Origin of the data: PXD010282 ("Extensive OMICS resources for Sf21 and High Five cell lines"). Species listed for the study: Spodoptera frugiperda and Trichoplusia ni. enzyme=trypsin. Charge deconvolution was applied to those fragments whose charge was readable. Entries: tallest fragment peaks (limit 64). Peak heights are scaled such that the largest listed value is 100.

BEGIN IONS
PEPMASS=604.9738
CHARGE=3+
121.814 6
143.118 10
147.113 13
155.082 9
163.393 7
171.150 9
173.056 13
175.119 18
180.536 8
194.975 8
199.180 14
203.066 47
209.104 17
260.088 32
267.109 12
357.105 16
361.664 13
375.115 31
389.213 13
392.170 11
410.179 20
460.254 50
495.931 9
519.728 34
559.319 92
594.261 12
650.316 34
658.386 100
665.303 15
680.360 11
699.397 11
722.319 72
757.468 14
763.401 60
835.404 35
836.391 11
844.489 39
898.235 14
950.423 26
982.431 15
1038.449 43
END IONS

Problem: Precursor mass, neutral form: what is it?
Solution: Result 1811.900 Da; calc: (m/z − 1.00728) × 3.

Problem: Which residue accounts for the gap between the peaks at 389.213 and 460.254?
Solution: The peaks are 71.041 apart, matching alanine (A) with residue mass 71.037.

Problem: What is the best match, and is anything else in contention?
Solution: EHIGETSSQSVVVAVDR (secure)

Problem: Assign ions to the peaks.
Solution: 175.12 = y1+; 267.11 = b2+; 389.21 = y3+; 460.25 = y4+; 519.73 = b10-H2O++; 559.32 = y5+; 658.39 = y6+; 844.49 = y8+; 1038.45 = b10-H2O+

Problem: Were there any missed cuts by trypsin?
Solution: Count: 0.